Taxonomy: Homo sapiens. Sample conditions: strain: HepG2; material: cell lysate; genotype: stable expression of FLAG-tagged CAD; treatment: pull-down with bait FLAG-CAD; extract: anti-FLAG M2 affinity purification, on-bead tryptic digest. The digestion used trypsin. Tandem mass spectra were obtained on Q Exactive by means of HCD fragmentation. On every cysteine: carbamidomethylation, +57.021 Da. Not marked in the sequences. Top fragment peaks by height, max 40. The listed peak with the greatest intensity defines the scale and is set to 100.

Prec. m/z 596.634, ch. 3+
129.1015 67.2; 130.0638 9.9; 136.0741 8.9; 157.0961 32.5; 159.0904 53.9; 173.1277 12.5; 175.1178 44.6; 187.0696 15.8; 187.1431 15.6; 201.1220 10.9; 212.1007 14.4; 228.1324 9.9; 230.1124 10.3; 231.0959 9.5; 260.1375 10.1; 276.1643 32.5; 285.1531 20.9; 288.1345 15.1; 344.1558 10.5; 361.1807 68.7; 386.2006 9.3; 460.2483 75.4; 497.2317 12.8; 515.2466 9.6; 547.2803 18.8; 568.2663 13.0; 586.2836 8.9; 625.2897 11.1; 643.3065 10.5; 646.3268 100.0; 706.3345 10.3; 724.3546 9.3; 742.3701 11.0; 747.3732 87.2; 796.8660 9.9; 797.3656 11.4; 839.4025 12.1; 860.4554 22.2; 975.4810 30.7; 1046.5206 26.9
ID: GVQTEAGVADLTWVGER
Assignment confidence: 99%
Molecular formula: C77H122N22O27
Monoisotopic mass: 1786.8850 Da
Intensity explained: 84%
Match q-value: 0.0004
Organism: Homo sapiens
Peptide ends: one end was not made by the enzyme
Order not fixed by the main ion series: G1-V2, G15-E16
Explained peaks: 175.1178: y1, 361.1807: y3, 460.2483: y4, 646.3268: y5, 747.3732: y6, 860.4554: y7, 975.4810: y8, 1046.5206: y9, 157.0961: b2, 285.1531: b3, 386.2006: b4, 515.2466: b5, 586.2836: b6, 643.3065: b7, 742.3701: b8, 344.1558: y3-NH3, 497.2317: b5-H2O, 568.2663: b6-H2O, 625.2897: b7-H2O, 724.3546: b8-H2O, 129.1015: a2, 187.0696: int(AD), 212.1007: int(QT-H2O), 228.1324: int(VQ), 230.1124: int(QT), 231.0959: int(TE), 260.1375: int(TW-CO), 288.1345: int(TW), 159.0904: imm(W)